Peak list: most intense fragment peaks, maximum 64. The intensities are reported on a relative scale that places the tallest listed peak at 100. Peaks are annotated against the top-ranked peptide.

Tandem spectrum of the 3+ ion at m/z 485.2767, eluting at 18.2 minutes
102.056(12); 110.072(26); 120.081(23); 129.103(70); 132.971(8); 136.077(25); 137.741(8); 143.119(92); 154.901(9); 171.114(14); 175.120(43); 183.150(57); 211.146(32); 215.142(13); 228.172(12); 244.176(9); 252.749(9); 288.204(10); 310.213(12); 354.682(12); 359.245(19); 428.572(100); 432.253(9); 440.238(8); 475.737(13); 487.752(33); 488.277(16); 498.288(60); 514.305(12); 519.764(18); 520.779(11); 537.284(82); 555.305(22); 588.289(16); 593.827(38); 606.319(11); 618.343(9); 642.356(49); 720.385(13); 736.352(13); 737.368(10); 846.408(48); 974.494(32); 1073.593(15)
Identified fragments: 175.120 y1; 288.204 y2; 359.245 y3; 488.277 y4; 846.408 y7; 974.494 y8; 487.752 y8²⁺; 537.284 y9²⁺; 593.827 y10²⁺; 642.356 y11²⁺; 428.572 y11³⁺; 171.114 b2; 143.119 a2; 183.150 internal LP-CO; 211.146 internal LP; 228.172 internal VK; 310.213 internal PIV; 102.056 imm E
Candidate: GLPIVKDNEEALR, 0.99
PTMs: none
Elemental formula: C63H108N18O21
Calculated mass: 1452.7936 Da
Matched intensity: 61%
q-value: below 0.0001
Protein: Carbamoyltransferase (DEACI_1593, A0A8S0W3G1)
Residues: 338-350

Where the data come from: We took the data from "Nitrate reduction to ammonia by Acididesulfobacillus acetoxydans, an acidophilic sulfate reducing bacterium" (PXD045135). The sample is from Acididesulfobacillus acetoxydans. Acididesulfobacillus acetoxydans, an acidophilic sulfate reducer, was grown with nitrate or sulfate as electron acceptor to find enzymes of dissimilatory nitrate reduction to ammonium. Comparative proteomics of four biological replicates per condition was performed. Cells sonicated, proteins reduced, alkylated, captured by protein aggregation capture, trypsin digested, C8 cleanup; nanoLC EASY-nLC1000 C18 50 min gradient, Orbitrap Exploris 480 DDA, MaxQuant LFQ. Recorded for this sample: strain: DSM 29876; material: cells; medium: anoxic basal medium with glycerol and yeast extract; time: mid-exponential phase; treatment: nitrate as electron acceptor (20 mM nitrate). The sample was digested using trypsin. MS/MS on Orbitrap Exploris 480, fragmentation by HCD.